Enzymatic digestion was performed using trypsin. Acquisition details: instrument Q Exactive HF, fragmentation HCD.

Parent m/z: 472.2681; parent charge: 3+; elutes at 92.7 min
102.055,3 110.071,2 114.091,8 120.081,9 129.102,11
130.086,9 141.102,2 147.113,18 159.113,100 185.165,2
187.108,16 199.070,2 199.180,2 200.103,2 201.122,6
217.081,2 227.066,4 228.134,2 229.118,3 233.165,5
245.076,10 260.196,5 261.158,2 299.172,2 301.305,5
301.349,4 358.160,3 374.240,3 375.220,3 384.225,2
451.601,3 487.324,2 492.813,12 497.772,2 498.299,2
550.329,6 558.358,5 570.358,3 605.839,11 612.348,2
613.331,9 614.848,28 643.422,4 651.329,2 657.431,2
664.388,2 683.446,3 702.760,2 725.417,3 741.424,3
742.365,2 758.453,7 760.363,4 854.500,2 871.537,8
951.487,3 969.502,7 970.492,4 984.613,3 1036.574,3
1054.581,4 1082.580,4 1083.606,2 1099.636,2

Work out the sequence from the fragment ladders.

The precursor is at m/z 472.2681, its charge is 3+, and its neutral mass is 1413.782 Da.

Reading the y ions from the C-terminus, with water plus a proton (19.018) as the start:
y1 147.113: +128.095 = K
y2 260.196: +113.083 = L/I
y3 374.240: +114.044 = N
y4 487.324: +113.084 = L/I
y5 643.422: +156.098 = R
y6 758.453: +115.031 = D
y7 871.537: +113.084 = L/I
y8 984.613: +113.076 = L/I
y9 1099.636: +115.023 = D
Intact peptide (MH+) less the final y ion: 315.15 = a gap, left open

Sequence with mass gaps: [315.15 Da]DLLDRLNLK. Leu and Ile weigh the same, so both are written L.

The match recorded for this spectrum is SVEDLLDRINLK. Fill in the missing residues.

315.15: SVE, 315.143 by calculation
The peptide's calculated mass is 1413.783 Da.

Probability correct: 0.99
Fragment ions: 159.113 [a2], 614.848 [y10^2+], 147.113 [y1], 187.108 [b2], 492.813 [y8^2+], 129.102 [y1-18], 605.839 [y10-18^2+], 245.076 [internal ED], 130.086 [y1-17], 871.537 [y7], 758.453 [y6], 550.329 [y9^2+], 201.122 [internal VE-28], 260.196 [y2], 643.422 [y5], 227.066 [internal ED-18], 358.160 [internal EDL], 741.424 [y6-17], 229.118 [internal VE], 102.055 [imm E], 984.613 [y8], 374.240 [y3], 854.500 [y7-17], 498.299 [internal LLDR], 1099.636 [y9], 487.324 [y4], 217.081 [internal ED-28], 228.134 [internal IN], 664.388 [y11^2+]